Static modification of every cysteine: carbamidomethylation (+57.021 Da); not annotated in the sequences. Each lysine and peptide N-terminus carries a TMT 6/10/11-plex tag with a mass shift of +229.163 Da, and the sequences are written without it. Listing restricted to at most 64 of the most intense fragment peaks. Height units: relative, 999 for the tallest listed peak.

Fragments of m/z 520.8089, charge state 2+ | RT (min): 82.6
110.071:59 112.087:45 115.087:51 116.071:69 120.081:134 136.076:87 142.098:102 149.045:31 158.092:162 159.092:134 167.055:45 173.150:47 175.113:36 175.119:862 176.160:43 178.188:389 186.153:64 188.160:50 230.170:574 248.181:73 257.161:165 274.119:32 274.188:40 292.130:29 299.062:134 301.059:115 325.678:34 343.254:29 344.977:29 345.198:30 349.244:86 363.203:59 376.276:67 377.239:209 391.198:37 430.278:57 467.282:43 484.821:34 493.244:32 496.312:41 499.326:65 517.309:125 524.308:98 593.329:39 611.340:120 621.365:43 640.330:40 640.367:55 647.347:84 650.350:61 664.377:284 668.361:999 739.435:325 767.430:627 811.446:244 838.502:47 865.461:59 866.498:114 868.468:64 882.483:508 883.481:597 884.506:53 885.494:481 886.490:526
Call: FFSAALR
Certainty: fair
Alternative assignments: none
Annotation: 175.119: y1 | 230.170: whole tag | 664.377: y6 | 377.239: b1 | 158.092: y1-NH3 | 120.081: immonium F | 517.309: y5 | 611.340: b3 | 866.498: b6 | 524.308: b2 | 349.244: a1 | 647.347: y6-NH3 | 430.278: y4 | 838.502: a6 | 112.087: immonium R-NH3 | 496.312: a2 | 593.329: b3-H2O

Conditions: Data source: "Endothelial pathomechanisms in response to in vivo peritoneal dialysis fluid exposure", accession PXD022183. Taxonomy: Homo sapiens. Digestion: trypsin. Instrument used: Q Exactive. Fragmentation used: HCD.